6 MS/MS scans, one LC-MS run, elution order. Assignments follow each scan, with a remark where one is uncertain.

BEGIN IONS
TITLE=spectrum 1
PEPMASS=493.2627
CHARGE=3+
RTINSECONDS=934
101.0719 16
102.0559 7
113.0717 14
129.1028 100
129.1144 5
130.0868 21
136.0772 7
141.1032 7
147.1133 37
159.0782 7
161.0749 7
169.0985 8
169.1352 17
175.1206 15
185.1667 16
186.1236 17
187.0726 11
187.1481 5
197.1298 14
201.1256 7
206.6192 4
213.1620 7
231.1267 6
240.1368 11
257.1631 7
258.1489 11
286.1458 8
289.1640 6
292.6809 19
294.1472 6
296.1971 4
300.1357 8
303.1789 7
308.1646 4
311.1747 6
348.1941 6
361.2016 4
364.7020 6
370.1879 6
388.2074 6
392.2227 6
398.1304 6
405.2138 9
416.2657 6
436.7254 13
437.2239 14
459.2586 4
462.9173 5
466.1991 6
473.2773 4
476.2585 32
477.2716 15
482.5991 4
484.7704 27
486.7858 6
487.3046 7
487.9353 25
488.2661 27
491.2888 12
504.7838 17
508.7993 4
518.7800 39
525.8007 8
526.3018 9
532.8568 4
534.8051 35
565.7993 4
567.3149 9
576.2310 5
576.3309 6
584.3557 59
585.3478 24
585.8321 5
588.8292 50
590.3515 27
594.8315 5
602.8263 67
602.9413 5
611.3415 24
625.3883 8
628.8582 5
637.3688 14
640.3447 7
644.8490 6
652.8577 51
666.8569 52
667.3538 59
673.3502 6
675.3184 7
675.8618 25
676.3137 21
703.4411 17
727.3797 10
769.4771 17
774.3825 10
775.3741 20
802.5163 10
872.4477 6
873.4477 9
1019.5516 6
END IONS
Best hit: none found

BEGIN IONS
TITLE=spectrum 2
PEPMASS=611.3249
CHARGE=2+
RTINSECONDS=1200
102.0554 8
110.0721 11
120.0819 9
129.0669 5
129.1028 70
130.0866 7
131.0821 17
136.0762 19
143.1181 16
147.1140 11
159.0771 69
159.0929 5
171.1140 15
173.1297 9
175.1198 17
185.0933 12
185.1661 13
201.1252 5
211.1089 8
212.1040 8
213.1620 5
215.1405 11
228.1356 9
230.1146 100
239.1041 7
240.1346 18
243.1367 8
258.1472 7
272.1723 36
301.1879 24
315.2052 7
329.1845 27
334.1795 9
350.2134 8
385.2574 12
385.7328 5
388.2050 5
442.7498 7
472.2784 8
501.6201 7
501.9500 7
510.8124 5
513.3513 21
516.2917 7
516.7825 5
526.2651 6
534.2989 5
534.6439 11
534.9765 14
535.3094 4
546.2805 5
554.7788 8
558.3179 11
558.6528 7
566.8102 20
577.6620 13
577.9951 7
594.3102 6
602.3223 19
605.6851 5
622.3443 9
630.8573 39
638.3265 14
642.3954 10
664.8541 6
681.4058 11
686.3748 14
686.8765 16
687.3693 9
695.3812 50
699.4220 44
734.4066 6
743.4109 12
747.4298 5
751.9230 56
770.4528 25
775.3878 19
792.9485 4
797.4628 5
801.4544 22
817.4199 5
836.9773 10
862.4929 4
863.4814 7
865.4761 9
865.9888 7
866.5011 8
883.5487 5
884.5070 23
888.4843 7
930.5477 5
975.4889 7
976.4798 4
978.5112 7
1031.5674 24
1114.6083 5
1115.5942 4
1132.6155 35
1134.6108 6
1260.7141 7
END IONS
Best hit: IGYLHTTNFR (0.90)
Theoretical neutral mass: 1220.6302 Da | Error: +4.1 ppm | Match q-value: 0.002 | Stretches of unproven order: T6-F9
Matched peaks: 175.1198 (y1) | 638.3265 (y5) | 775.3878 (y6) | 888.4843 (y7) | 526.2651 (y8 2+) | 554.7788 (y9 2+) | 171.1140 (b2) | 334.1795 (b3) | 143.1181 (a2) | 602.3223 (precursor-H2O 2+) | 110.0721 (Imm-H) | 120.0819 (Imm-F) | 136.0762 (Imm-Y)
Probable second peptide in the scan: TGAVIEKTFNAGEKIPR [z=3] - 159.0771 (b2) | 230.1146 (b3) | 272.1723 (y2) | 329.1845 (b4) | 385.2574 (y3) | 513.3513 (y4) | 642.3954 (y5) | 699.4220 (y6) | 770.4528 (y7) | 1031.5674 (y9) | 1132.6155 (y10) | 1260.7141 (y11)

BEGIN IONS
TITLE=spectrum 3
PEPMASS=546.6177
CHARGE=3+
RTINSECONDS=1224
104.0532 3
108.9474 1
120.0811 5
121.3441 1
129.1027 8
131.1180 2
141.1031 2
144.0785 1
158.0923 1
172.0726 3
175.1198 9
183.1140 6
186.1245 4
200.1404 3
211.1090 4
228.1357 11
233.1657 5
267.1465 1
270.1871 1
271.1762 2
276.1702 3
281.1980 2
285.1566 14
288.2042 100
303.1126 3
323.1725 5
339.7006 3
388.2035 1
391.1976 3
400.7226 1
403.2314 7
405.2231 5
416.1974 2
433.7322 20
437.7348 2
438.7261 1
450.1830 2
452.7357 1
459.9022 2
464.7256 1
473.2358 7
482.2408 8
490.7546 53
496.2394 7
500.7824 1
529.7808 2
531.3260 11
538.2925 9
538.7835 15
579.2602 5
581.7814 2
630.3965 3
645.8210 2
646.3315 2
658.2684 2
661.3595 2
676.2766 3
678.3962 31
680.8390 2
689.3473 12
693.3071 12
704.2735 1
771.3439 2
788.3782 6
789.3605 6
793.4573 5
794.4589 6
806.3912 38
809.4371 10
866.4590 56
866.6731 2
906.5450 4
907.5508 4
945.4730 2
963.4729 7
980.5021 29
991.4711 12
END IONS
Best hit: unknown
Some peaks fit a peptide that may have been co-isolated: INGMFKDIR [z=2] - 175.1198 (y1) | 228.1357 (b2) | 285.1566 (b3) | 288.2042 (y2) | 403.2314 (y3) | 416.1974 (b4) | 531.3260 (y4) | 678.3962 (y5) | 806.3912 (b7) | 809.4371 (y6) | 866.4590 (y7) | 980.5021 (y8)

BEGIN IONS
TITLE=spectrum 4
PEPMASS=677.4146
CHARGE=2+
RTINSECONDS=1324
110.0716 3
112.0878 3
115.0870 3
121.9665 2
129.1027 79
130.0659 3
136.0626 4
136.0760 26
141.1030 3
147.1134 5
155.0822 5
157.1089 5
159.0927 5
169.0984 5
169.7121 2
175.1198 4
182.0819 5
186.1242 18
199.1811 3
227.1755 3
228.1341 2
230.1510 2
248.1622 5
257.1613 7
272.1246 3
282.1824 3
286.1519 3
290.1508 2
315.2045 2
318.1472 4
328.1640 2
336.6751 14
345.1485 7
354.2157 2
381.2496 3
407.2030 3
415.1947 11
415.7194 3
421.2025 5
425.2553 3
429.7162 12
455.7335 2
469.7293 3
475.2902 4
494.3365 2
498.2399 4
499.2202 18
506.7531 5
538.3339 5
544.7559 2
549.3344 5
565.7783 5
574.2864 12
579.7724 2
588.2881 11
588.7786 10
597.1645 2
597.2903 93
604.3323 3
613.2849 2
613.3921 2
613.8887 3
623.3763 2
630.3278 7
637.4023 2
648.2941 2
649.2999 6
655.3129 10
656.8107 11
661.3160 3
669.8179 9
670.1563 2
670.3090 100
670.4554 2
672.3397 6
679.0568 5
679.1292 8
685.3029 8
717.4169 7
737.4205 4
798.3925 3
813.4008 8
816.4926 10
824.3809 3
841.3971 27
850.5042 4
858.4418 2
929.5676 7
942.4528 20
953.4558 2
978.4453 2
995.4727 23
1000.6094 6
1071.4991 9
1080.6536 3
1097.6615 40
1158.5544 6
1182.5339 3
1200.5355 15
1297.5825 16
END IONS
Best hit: unassigned

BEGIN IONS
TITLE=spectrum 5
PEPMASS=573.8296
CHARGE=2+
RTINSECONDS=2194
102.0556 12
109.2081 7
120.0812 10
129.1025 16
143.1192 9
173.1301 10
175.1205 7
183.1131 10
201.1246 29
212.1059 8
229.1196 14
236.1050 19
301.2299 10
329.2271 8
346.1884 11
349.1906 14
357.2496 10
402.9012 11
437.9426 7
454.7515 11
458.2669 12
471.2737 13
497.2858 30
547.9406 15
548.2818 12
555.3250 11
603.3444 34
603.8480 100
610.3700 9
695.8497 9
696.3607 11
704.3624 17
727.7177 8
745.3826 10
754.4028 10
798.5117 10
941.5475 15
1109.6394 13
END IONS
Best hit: none found

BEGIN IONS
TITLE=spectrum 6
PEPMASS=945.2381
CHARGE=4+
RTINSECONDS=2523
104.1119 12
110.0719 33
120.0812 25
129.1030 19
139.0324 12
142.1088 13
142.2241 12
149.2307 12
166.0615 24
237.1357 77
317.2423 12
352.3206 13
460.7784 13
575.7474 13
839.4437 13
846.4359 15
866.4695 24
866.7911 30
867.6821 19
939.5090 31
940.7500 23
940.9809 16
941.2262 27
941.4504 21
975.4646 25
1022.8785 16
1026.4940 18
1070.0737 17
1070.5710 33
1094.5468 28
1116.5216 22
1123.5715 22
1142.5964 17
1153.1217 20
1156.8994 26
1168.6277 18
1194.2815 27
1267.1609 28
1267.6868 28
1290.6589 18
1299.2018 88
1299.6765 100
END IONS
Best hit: not identified

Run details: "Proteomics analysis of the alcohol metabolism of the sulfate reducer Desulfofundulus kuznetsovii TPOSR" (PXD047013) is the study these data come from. Organism of origin: Desulfofundulus sp. TPOSR. Sample conditions: strain: TPOSR (DSM 110707); genome: GCF_011393055.1; material: cells; treatment: lactate (20 mM) as electron donor; time: mid-exponential phase. The digest was prepared with trypsin. Instrument: Orbitrap Exploris 480; fragmentation: HCD.